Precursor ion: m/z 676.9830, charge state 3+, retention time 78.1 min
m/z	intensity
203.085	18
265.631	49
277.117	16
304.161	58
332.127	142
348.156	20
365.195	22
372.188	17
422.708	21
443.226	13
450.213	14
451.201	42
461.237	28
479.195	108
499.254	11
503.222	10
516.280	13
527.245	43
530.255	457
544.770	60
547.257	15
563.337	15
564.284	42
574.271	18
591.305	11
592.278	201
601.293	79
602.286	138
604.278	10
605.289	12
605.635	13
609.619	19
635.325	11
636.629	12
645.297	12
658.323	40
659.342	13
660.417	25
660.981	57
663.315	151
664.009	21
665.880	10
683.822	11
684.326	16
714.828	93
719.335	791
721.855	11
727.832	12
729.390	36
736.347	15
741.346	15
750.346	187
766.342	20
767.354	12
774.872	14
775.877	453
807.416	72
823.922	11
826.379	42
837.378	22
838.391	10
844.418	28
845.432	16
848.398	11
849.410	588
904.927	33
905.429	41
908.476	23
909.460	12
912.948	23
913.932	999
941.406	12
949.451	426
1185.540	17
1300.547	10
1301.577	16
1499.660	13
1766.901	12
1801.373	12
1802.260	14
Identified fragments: b2 203.085 | y4++ 265.631 | EF internal 277.117 | y2 304.161 | b3 332.127 | AEF internal 348.156 | y6++ 365.195 | y7++ 422.708 | a4 451.201 | AEFL internal 461.237 | b4 479.195 | y4 530.255 | y9++ 544.770 | a5 564.284 | b5-H2O 574.271 | b5 592.278 | y5 601.293 | y10++ 602.286 | a6 635.325 | b6 663.315 | y11++ 683.822 | y11++ isotope 684.326 | b12++ 714.828 | y12++ 719.335 | y6 729.390 | b13-H2O++ 741.346 | b13++ 750.346 | y13++ 775.877 | b7 826.379 | y7 844.418 | y14++ 849.410 | y15-H2O++ 904.927 | y15-H2O++ isotope 905.429 | y15++ 913.932 | b8 941.406 | y16++ 949.451 | b11 1300.547
What it could be:
1. MAEFLAYDMIDKAPEER, high
Elemental formula: C89H137N21O29S2 | Error: -3.0 ppm | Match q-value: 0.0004 | Measured neutral mass: 2027.927 Da | Residues the ladder does not order: M9-I10, P14-E15, E16-R17

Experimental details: The protein sample was treated with trypsin for digestion. Fragmentation by CID; spectra measured on LTQ Orbitrap Velos.